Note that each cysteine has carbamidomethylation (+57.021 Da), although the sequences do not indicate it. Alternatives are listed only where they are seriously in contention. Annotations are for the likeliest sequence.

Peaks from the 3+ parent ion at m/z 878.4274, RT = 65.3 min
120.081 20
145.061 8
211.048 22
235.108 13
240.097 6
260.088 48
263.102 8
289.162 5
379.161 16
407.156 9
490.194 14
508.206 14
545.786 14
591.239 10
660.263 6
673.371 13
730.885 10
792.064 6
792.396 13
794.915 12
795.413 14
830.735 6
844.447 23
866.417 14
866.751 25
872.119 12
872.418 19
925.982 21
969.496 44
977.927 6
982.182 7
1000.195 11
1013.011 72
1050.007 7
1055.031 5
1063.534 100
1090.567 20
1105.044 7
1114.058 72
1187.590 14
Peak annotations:
y10: 1090.567
y10^2+: 545.786
y12^2+ +RV: 673.371
y13^2+ +D: 730.885
y14^2+ +Q: 794.915
y15^2+ +V: 844.447
y16^2+ +Y: 925.982
y17^2+ +S: 969.496
y18^2+ +S: 1013.011
y19^2+ +T: 1063.534
y20^2+ +T: 1114.058
y21^2+ +F: 1187.590
y21^3+: 792.064
b2 +SG: 145.061
b3 +D: 260.088
b4 +F: 407.156
b5 +T: 508.206
y19-NH3^2+: 1055.031
y20-H2O^2+: 1105.044
b5-H2O: 490.194
b6-H2O: 591.239
a4: 379.161
parent-H2O^3+: 872.418
internal-DF-CO: 235.108
internal-DF: 263.102
immonium F: 120.081
y21^3+ 13C: 792.396
y14^2+ 13C: 795.413
Ranked matches:
#1 SGDFTTSSYVQDRVPSYSQGARPK (prob. 0.99)
Mods: none | Molecular formula: C113H173N33O40 | Monoisotopic mass: 2632.2518 Da | Explained intensity: 83% | Protein: E3 ubiquitin-protein ligase MARCHF7 (MARCHF7, Q9H992) | Residues: 164-187 | Precursor neutral mass: 2632.260 Da

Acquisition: Origin (species): Homo sapiens. Sample details: strain: U2OS; material: cells; method: Q Exactive HF. Peptides were generated by digestion with trypsin. For these spectra the fragmentation method was HCD.